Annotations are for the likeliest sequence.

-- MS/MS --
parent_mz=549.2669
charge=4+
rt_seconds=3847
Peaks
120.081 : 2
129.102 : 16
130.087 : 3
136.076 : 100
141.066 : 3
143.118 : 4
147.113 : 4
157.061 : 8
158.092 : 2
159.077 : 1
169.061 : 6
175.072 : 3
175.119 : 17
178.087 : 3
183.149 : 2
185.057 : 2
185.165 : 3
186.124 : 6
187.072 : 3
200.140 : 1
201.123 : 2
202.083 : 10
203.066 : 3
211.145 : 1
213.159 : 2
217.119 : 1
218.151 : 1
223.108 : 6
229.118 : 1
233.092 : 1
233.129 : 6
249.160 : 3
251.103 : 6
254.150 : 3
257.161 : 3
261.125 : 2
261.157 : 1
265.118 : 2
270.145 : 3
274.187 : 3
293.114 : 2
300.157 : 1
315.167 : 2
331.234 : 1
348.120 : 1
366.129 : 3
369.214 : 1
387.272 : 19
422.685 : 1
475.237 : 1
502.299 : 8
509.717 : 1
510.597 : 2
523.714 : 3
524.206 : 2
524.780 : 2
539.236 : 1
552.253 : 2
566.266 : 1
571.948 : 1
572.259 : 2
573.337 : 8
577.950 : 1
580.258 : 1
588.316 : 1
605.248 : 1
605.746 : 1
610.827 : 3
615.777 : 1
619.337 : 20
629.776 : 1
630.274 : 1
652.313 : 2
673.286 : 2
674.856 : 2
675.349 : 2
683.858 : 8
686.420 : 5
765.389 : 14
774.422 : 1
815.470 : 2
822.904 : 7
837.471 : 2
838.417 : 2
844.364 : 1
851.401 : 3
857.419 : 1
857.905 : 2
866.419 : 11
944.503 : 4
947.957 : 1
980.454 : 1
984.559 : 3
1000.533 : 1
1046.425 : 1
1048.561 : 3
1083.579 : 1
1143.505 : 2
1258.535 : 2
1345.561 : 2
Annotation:
| m/z | ion |
|---|---|
| 175.12 | y1 |
| 274.19 | y2 |
| 387.27 | y3 |
| 502.30 | y4 |
| 573.34 | y5 |
| 686.42 | y6 |
| 815.47 | y7 |
| 944.50 | y8 |
| 619.34 | y10(2+) |
| 683.86 | y11(2+) |
| 765.39 | y12(2+) |
| 510.60 | y12(3+) |
| 822.90 | y13(2+) |
| 866.42 | y14(2+) |
| 577.95 | y14(3+) |
| 947.96 | y15(2+) |
| 187.07 | b2 |
| 300.16 | b3 |
| 158.09 | y1-NH3 |
| 257.16 | y2-NH3 |
| 1083.58 | y9-NH3 |
| 610.83 | y10-NH3(2+) |
| 674.86 | y11-H2O(2+) |
| 675.35 | y11-NH3(2+) |
| 857.42 | y14-H2O(2+) |
| 857.91 | y14-NH3(2+) |
| 169.06 | b2-H2O |
| 159.08 | a2 |
| 175.07 | int(SD-CO) |
| 185.06 | int(SD-H2O) |
| 185.17 | int(LV-CO) |
| 201.12 | int(DL-CO) |
| 203.07 | int(SD) |
| 213.16 | int(LV) |
| 223.11 | int(YS-CO) |
| 229.12 | int(DL) |
| 233.09 | int(YS-H2O) |
| 251.10 | int(YS) |
| 265.12 | int(YE-CO) |
| 293.11 | int(YE) |
| 348.12 | int(YSD-H2O) |
| 366.13 | int(YSD) |
| 552.25 | int(EHRE) |
| 136.08 | Imm-Y |
Hits:
1. EGLYSDYEHREELADLVR | confident
Share of listed intensity explained: 67%
Bond coverage: 15 of 17
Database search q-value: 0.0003
From protein: Chaperone protein HtpG (htpG, P61188)
Position in protein: 396-413
Organism: Treponema denticola
Neutral mass: 2193.038 Da

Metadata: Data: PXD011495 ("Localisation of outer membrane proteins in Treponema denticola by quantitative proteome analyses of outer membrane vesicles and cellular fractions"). Source species: Treponema denticola ATCC 35405. The sample: strain: ATCC 35405. Protease: trypsin. The instrument was Q Exactive, and the fragmentation method was HCD.